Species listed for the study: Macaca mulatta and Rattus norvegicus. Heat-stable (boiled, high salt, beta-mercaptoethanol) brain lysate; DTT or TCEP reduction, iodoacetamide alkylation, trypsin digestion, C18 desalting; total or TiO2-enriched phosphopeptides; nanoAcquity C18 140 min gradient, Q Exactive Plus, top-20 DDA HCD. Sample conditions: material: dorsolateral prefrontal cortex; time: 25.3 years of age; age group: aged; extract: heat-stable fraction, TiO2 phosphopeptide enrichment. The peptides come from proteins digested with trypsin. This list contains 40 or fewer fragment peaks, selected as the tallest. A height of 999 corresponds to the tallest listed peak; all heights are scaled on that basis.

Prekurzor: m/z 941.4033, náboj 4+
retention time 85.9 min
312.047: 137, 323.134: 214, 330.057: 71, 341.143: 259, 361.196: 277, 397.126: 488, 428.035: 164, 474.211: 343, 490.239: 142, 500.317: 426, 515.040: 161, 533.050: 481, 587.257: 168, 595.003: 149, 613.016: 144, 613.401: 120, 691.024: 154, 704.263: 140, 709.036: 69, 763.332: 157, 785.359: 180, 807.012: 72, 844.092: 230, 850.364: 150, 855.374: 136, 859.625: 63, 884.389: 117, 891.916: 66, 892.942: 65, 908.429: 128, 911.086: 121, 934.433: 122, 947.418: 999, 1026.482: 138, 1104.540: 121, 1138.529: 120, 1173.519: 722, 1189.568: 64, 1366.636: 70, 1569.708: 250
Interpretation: ETPSSS(+79.97)PVS(+79.97)PQETPQHESKPGLEPEPSSADEWR - 20%; alternatively ET(+79.97)PSSSPVS(+79.97)PQETPQHESKPGLEPEPSSADEWR - 10%; alternatively ET(+79.97)PSSS(+79.97)PVSPQETPQHESKPGLEPEPSSADEWR - 10%; alternatively ETPSSS(+79.97)PVSPQET(+79.97)PQHESKPGLEPEPSSADEWR - 10%
Fragment ions (best match): {"361.196": "y2", "490.239": "y3", "763.332": "y6", "850.364": "y7", "947.418": "y8", "474.211": "y8^2", "1173.519": "y10", "587.257": "y10^2", "1569.708": "y14", "785.359": "y14^2", "1138.529": "y20^2", "911.086": "y24^3"}